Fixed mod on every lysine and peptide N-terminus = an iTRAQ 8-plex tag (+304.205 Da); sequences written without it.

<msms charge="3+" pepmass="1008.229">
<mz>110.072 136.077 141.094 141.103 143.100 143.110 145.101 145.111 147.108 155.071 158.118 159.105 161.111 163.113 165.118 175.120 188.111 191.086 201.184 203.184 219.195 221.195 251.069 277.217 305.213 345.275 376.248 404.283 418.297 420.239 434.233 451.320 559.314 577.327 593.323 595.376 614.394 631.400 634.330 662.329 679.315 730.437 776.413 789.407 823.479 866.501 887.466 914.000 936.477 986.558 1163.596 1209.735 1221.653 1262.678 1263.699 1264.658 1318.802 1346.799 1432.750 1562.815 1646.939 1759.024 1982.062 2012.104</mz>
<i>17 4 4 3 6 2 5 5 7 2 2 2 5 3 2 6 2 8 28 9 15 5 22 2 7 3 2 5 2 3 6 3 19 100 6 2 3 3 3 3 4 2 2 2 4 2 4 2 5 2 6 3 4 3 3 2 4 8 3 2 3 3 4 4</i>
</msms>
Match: TKLEEHLEGIVNIFHQYSVR at M+2
Confidence: secure
Could also be: none
Matched intensity: 20%; From protein: Protein S100-A12 (S100A12, P80511); Residues: 2-21; Species: Homo sapiens; Precursor neutral mass: 3021.665 Da (M+2 peak)
Fragment annotation: [(110.072, "imm(H)"), (1346.799, "b6"), (305.213, "tag ion"), (1163.596, "y9"), (175.120, "y1"), (936.477, "y7"), (1318.802, "a6"), (823.479, "b9^2"), (136.077, "imm(Y)"), (1432.750, "y12"), (1209.735, "b5"), (1262.678, "y10"), (634.330, "y5-18"), (1759.024, "b10"), (789.407, "y6"), (986.558, "b12^2"), (730.437, "b7^2")]

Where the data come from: The sample originates from Homo sapiens. The sample: material: wound scraping; clinical group: neuropathic diabetic foot ulcer. Digestion protease: trypsin. The instrument was Q Exactive. Fragments with a clear isotope pattern were recalculated as singly charged ions.